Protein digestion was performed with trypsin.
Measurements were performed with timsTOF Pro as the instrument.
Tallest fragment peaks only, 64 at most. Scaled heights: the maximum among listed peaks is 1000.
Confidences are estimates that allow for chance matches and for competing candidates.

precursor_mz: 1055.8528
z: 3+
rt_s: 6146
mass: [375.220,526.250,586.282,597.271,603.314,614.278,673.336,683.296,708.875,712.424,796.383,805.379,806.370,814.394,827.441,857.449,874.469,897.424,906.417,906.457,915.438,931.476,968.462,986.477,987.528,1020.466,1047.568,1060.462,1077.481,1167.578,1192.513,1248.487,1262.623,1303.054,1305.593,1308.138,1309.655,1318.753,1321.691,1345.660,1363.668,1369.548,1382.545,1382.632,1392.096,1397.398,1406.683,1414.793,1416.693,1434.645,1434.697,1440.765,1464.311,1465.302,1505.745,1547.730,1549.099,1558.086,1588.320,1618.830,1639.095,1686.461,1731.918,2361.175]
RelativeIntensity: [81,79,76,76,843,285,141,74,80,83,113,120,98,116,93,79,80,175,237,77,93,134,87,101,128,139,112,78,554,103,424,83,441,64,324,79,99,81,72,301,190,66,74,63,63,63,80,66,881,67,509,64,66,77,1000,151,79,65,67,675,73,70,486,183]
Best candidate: GGVGDEVSLTAYITAALLELDGNTSDPMVEK
Reliability: 0.99
Modified residues: none; Formula: C136H221N33O51S; Theoretical neutral mass: 3164.5435 Da; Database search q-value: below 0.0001
Fragment matches: 1505.745 is b16; 1416.693 is b15-H2O; 603.314 is y5; 1618.830 is b17; 1077.481 is y10; 1434.697 is b15; 1731.918 is b18; 1262.623 is b13; 1192.513 is y11; 1305.593 is y12; 1345.660 is b14-H2O; 614.278 is b7; 906.417 is y8; 1363.668 is b14; 2361.175 is b24; 897.424 is b10-H2O; 1547.730 is y14; 1020.466 is y9; 805.379 is y7; 814.394 is b9; 796.383 is b9-H2O; 1167.578 is y22-H2O++; 986.477 is b11; 915.438 is b10; 968.462 is b11-H2O; 375.220 is y3; 1060.462 is y10-NH3; 586.282 is y5-NH3; 683.296 is b8-H2O; 1434.645 is y13